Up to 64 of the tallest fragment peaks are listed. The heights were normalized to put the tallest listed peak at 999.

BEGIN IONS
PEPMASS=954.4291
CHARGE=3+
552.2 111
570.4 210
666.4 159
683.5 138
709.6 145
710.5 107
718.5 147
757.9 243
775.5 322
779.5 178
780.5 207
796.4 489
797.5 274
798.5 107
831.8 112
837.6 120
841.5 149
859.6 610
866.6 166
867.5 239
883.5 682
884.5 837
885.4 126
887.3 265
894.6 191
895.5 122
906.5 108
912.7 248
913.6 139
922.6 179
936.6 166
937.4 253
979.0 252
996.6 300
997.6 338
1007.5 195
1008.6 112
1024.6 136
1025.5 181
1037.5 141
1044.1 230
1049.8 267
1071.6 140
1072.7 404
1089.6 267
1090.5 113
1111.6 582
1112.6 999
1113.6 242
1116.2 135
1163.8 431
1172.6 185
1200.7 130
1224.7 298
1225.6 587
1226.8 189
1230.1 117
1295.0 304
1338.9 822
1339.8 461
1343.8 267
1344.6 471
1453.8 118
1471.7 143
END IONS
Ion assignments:
  718.5 y6+
  775.5 y7+ +G
  906.5 y8+ +M
  1037.5 y9+ +M
  1200.7 y10+ +Y
  887.3 y15++
  1338.9 y23++
  1089.6 b10+
  757.9 b14++
  1044.1 b18++
  1072.7 b19++ +G
  1116.2 b20++ +S
  1172.6 b21++ +I
  1230.1 b22++ +D
  1295.0 b23++ +E
  1344.6 b24++ +V
  1163.8 b21-H2O++
  1090.5 b10+ iso1
Top candidate: AILDGEM(ox)DDLPEQAFYMMGSIDEVR
Confidence: good
Mods: oxidation on M7 | Calculated monoisotopic mass: 2860.2605 Da | Error: +1.7 ppm | Intensity explained: 28% | Backbone bonds with an ion: 13 of 24 | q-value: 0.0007 | Observed mass: 2860.265 Da

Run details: Species in the dataset: Bathymodiolus thermophilus and Bathymodiolus azoricus. Sample details: material: gill tissue. Proteolysis: trypsin. The fragment scans are low resolution (about ±0.5 m/z).